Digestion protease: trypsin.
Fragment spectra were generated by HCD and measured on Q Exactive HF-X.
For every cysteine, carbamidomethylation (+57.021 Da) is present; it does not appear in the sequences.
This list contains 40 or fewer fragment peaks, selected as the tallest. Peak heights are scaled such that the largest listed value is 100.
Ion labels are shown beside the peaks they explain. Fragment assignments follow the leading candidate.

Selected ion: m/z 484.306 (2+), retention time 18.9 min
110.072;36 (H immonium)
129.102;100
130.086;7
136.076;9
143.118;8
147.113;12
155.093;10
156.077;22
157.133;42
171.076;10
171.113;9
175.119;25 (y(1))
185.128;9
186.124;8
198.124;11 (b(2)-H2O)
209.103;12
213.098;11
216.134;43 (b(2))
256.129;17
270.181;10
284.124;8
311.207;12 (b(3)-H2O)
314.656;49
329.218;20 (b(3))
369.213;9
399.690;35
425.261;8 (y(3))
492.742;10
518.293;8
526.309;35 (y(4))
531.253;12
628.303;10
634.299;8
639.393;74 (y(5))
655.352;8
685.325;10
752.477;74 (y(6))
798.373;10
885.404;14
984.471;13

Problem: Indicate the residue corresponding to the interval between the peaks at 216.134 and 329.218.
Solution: For a gap of 113.084, the match is leucine or isoleucine (L/I), with residue mass 113.084.

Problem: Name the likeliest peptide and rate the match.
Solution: SKILTHIR (confidence 99%)

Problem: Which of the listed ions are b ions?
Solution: b2 and b3.

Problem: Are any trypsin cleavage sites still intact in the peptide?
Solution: Uncut after K2; total 1.

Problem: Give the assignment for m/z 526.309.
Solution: The peak at m/z 526.309 comes from y(4), that is, the last 4 residues (THIR), charge 1+.